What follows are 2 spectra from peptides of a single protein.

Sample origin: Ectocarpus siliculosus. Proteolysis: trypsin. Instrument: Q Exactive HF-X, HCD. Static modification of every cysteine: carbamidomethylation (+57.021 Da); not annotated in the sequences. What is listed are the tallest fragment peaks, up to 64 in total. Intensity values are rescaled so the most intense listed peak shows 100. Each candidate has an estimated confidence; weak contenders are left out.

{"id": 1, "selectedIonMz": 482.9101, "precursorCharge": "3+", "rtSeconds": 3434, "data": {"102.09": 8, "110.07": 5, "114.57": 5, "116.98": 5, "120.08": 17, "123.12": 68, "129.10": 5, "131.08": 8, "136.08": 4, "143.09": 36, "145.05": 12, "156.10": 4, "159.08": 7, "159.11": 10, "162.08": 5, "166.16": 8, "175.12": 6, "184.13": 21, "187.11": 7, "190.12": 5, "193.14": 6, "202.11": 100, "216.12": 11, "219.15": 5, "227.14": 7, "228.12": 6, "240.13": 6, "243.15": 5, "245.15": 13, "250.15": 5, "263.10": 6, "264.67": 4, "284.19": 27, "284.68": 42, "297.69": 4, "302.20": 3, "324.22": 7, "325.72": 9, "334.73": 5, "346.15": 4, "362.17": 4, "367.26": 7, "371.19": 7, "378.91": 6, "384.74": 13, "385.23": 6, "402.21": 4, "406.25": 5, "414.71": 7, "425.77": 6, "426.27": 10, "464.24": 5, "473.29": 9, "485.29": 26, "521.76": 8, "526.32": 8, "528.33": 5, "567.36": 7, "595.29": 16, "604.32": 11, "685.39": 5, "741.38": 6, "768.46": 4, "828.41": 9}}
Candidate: ASVFDVSHMGQIR
ID confidence: 99%
Peak labels:
175.12 → y1 +R
473.29 → y4 +GQI
604.32 → y5 +M
741.38 → y6 +H
371.19 → y6++
828.41 → y7 +S
414.71 → y7++
464.24 → y8++ +V
521.76 → y9++ +D
595.29 → y10++ +F
159.08 → b2 +AS
240.13 → b3-H2O
131.08 → a2
110.07 → Imm-H
120.08 → Imm-F

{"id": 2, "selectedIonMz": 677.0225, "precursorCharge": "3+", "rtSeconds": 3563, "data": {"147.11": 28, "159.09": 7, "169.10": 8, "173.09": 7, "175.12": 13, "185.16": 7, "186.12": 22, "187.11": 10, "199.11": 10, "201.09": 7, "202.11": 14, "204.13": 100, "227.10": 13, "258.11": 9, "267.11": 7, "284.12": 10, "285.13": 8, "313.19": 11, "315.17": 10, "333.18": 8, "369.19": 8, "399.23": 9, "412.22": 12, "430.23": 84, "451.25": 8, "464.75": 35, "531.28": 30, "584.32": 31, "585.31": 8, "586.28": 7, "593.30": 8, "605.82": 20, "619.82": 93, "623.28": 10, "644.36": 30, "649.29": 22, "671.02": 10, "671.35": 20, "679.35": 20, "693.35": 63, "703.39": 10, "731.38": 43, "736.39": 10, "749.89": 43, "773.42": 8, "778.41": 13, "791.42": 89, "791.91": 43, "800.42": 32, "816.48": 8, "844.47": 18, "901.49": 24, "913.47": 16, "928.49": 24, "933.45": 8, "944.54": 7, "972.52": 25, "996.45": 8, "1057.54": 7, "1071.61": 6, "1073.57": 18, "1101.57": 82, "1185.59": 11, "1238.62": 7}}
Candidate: RLEQGFLGAEHFLTPEGK
ID confidence: 99%
Peak labels:
147.11 → y1 +K
204.13 → y2 +G
333.18 → y3 +E
430.23 → y4 +P
531.28 → y5 +T
644.36 → y6 +L
928.49 → y8 +HF
464.75 → y8++
1057.54 → y9 +E
1185.59 → y11 +GA
593.30 → y11++
399.23 → b3 +RLE
584.32 → b5 +QG
731.38 → b6 +F
844.47 → b7 +L
901.49 → b8 +G
451.25 → b8++
972.52 → b9 +A
1101.57 → b10 +E
1238.62 → b11 +H
619.82 → b11++
693.35 → b12++ +F
749.89 → b13++ +L
800.42 → b14++ +T
913.47 → b16++ +PE
186.12 → y2-H2O
187.11 → y2-NH3
315.17 → y3-H2O
412.22 → y4-H2O
773.42 → y7-H2O
703.39 → a6
816.48 → a7
944.54 → a9
1073.57 → a10
173.09 → internal AE-CO
199.11 → internal TP
201.09 → internal AE
227.10 → internal PE
258.11 → internal EQ
267.11 → internal EH
284.12 → internal PEG
285.13 → internal HF

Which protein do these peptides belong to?
Aminomethyltransferase (Esi_0046_0033, D7G1U3).

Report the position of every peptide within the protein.
ASVFDVSHMGQIR (88-100), RLEQGFLGAEHFLTPEGK (311-328).

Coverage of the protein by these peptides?
covered=31; length=419 residues; coverage=7%